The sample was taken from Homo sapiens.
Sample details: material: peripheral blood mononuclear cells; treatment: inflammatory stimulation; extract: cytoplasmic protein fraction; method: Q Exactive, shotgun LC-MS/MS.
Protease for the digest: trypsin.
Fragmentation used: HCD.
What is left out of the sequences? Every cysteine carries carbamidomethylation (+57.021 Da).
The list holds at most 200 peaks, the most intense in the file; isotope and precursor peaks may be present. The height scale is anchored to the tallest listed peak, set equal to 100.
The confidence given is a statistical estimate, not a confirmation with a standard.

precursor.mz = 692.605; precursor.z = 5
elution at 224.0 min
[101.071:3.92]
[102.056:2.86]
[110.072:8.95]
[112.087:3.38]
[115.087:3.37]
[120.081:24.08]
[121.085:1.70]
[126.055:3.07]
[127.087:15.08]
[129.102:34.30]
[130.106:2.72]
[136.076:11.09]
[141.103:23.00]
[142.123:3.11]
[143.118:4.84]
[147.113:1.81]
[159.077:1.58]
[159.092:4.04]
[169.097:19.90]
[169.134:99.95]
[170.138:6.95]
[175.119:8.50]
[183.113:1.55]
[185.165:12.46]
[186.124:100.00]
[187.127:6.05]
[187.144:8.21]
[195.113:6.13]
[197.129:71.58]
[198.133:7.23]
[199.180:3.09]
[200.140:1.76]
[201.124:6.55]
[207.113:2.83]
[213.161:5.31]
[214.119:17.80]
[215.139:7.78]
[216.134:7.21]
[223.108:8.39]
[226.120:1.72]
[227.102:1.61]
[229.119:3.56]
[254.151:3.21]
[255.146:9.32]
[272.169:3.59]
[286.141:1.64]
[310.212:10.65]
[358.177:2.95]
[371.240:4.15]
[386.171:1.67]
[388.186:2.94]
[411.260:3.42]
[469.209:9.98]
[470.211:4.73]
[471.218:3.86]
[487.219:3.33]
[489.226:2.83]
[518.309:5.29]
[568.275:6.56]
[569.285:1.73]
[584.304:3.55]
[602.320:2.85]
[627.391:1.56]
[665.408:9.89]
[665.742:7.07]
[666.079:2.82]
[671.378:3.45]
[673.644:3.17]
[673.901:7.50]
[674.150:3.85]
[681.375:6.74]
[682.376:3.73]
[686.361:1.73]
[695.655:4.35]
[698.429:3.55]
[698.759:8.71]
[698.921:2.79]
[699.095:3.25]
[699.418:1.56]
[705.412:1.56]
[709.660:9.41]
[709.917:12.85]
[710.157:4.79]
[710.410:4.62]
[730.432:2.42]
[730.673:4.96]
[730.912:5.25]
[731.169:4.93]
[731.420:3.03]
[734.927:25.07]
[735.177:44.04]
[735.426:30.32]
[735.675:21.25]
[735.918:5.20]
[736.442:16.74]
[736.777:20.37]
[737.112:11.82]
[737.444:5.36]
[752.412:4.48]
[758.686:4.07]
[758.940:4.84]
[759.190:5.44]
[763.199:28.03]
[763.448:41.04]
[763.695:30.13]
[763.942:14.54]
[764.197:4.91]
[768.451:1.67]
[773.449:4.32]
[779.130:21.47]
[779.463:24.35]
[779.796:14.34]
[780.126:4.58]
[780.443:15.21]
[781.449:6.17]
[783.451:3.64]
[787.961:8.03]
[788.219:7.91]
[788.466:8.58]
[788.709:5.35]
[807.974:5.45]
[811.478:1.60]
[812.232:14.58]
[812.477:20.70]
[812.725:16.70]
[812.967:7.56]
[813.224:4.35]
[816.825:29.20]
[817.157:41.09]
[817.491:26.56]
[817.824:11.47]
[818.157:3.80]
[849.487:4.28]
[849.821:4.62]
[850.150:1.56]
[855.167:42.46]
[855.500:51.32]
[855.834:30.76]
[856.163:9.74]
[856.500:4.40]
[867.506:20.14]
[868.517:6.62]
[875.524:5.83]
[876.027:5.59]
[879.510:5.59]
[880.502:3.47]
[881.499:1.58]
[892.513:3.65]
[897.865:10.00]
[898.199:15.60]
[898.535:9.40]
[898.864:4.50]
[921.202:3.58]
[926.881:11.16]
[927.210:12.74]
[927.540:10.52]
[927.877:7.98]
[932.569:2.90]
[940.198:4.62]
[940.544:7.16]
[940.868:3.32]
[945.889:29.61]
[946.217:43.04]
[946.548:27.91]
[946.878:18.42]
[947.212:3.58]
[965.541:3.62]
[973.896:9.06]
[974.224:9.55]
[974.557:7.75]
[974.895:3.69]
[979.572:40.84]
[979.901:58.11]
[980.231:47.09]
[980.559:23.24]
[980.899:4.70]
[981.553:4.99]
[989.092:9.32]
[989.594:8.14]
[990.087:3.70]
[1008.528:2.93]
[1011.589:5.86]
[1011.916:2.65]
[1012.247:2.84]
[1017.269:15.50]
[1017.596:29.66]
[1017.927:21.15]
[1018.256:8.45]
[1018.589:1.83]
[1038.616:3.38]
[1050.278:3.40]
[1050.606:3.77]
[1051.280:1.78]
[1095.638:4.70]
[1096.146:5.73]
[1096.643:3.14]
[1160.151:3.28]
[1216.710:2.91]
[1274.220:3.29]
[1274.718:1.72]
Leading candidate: NVPVITGSKDLQNVNITLRILFRPVASQLPR
Confidence: 99%
Mods: none
Molecular formula: C155H264N46O43
Protein: Prohibitin 1 (PHB1, P35232)
Protein's organism: Homo sapiens
Order not fixed by the main ion series: N1-V2, I16-L18, I20-R23, P24-V25, A26-L29
Assigned peaks:
186.124: a2
979.901: y26+++ M+1
855.500: y22+++ M+1
980.231: y26+++ M+2
946.217: y25+++ M+1
855.167: y22+++
817.157: y21+++ M+1
979.572: y26+++
855.834: y22+++ M+2
1017.596: y27+++ M+1
945.889: y25+++
816.825: y21+++
946.548: y25+++ M+2
817.491: y21+++ M+2
779.463: y20+++ M+1
120.081: Imm-F
980.559: y26+++ M+3
779.130: y20+++
1017.927: y27+++ M+2
736.777: y19+++ M+1
867.506: y8
946.878: y25+++ M+3
214.119: b2
736.442: y19+++
898.199: y23+++ M+1
1017.269: y27+++
779.796: y20+++ M+2
927.210: y24+++ M+1
737.112: y19+++ M+2
817.824: y21+++ M+3
926.881: y24+++
310.212: internal PVI
927.540: y24+++ M+2
897.865: y23+++
665.408: y17+++
856.163: y22+++ M+3
898.535: y23+++ M+2
255.146: y2-NH3
989.092: y17-NH3++
698.759: y18+++ M+1
175.119: y1
1018.256: y27+++ M+3
989.594: y17-NH3++ M+1
927.877: y24+++ M+3
665.742: y17+++ M+1
868.517: y8 M+1
187.127: a2 M+1
875.524: y15-NH3++
876.027: y15-NH3++ M+1
879.510: b9-NH3
737.444: y19+++ M+3
518.309: y13+++
1095.638: b30+++
780.126: y20+++ M+3
898.864: y23+++ M+3
849.487: y8-H2O
371.240: internal TLR
101.071: Imm-Q
471.218: internal DLQN
1050.606: y28+++ M+1
990.087: y17-NH3++ M+2
272.169: y2
698.429: y18+++
671.378: y6
411.260: internal PVIT
1050.278: y28+++
112.087: Imm-R-NH3
1038.616: y18-NH3++
699.095: y18+++ M+2
388.186: internal GSKD
666.079: y17+++ M+2
698.921: y12++
121.085: Imm-F M+1
768.451: y13-NH3++
699.418: y12++ M+1
627.391: y16+++